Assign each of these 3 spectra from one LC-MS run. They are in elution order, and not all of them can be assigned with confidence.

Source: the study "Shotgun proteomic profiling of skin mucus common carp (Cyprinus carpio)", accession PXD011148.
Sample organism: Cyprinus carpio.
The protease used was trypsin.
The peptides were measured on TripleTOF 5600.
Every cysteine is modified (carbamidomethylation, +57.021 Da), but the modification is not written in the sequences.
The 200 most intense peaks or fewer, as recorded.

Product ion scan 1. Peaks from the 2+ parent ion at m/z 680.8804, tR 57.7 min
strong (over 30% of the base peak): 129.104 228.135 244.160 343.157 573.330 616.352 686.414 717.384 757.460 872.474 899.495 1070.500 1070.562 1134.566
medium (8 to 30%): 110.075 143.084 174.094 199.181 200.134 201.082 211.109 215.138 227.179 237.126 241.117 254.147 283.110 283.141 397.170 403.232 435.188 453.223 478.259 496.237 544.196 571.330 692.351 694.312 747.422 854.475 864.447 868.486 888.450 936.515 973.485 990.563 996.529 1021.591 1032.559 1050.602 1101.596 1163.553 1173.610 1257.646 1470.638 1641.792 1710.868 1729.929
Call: no peptide assigned
Measured neutral mass: 1359.746 Da

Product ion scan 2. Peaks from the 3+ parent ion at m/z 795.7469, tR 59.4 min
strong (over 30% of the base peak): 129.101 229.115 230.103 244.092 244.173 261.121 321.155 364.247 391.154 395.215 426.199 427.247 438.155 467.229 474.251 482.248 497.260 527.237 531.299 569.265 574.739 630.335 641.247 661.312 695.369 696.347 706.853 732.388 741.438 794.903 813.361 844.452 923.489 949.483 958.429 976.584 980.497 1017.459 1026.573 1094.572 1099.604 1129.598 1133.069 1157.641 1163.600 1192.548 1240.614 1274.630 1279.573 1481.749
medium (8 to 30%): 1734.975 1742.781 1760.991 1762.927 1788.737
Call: unidentified
Measured neutral mass: 2384.219 Da

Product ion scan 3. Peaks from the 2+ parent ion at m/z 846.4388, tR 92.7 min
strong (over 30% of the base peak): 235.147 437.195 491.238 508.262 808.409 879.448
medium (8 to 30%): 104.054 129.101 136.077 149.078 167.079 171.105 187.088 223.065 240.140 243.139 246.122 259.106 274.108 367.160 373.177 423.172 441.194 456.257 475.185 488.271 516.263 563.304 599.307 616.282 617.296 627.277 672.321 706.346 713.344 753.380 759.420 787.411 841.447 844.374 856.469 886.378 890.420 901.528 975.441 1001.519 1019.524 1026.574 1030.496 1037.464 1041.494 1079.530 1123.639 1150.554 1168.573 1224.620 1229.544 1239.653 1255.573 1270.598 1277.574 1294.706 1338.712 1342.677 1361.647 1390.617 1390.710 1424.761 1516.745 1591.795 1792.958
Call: no reliable match
Measured neutral mass: 1690.863 Da